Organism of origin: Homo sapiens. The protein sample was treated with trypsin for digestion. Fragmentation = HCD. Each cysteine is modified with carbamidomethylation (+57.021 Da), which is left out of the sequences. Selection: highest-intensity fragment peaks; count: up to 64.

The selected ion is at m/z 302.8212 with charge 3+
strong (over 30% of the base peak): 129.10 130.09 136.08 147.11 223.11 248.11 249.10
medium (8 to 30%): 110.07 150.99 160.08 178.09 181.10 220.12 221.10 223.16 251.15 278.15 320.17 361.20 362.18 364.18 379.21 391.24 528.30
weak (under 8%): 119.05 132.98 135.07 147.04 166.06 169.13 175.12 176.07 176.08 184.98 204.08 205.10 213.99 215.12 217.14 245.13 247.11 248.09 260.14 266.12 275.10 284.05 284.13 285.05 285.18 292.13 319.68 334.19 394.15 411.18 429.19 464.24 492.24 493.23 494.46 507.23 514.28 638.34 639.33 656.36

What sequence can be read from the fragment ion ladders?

Precursor neutral mass is 905.442 Da (m/z 302.8212, charge state 3+).

y ladder from the C-terminus, baseline water + proton = 19.018:
y1 147.11: +128.09 = K
y2 278.15: +131.04 = M
y3 391.24: +113.09 = L/I
y4 528.30: +137.06 = H
y5 656.36: +128.06 = Q
Beyond the last y ion, up to the whole peptide (MH+): 250.09 = tentatively S + Y, order unknown

Reading, N- to C-terminus: {250.09}QHLMK (unresolved stretches are given as masses). Any L could be I.

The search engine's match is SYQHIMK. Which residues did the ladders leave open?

The gap of 250.09 is SY, calculated 250.095.
The whole peptide comes to 905.443 Da, against 905.442 measured.

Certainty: 99%
Annotation: 147.11 y1, 278.15 y2, 391.24 y3, 528.30 y4, 656.36 y5, 129.10 y1-H2O, 130.09 y1-NH3, 260.14 y2-H2O, 639.33 y5-NH3, 320.17 y5-NH3^2, 223.11 a2, 217.14 internal IM-CO, 223.16 internal HI-CO, 245.13 internal IM, 251.15 internal HI, 266.12 internal QH, 292.13 internal YQ, 379.21 internal QHI, 429.19 internal YQH, 110.07 imm H, 136.08 imm Y